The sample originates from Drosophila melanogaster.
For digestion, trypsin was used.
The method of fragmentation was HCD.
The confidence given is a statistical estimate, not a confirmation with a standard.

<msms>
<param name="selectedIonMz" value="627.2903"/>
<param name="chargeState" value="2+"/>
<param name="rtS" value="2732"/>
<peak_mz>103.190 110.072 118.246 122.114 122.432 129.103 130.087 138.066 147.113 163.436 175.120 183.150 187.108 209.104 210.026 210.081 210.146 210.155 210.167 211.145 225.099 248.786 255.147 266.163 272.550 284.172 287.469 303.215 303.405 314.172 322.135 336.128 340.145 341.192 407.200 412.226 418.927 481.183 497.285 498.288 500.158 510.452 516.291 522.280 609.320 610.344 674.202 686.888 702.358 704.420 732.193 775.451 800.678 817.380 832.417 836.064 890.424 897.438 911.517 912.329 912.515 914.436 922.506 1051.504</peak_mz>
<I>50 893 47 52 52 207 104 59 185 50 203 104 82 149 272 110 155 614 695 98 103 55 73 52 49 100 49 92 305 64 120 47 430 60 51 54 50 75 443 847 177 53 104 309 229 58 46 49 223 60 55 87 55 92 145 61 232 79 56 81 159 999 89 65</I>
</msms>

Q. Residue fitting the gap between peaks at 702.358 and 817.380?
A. Spacing 115.022 -> aspartate (D), residue mass 115.027.

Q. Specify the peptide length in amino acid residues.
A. 12 residues.

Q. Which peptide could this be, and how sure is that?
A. MAHPDGEVGNAR
Confidence: 99%

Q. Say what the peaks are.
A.
immonium H: 110.072
y1: 175.120
b3-H2O: 322.135
b3: 340.145
y5: 516.291
y7: 702.358
y8: 817.380
y9: 914.436
y10: 1051.504

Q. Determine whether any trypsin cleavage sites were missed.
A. Missed cleavages: none.

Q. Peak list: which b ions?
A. b3.

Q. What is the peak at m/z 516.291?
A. Ion: y5. m/z: 516.291. Corresponds to the last 5 residues (VGNAR), charge 1+.

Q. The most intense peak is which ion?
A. m/z 914.436 is identified as y9, representing the last 9 residues (PDGEVGNAR), charge 1+.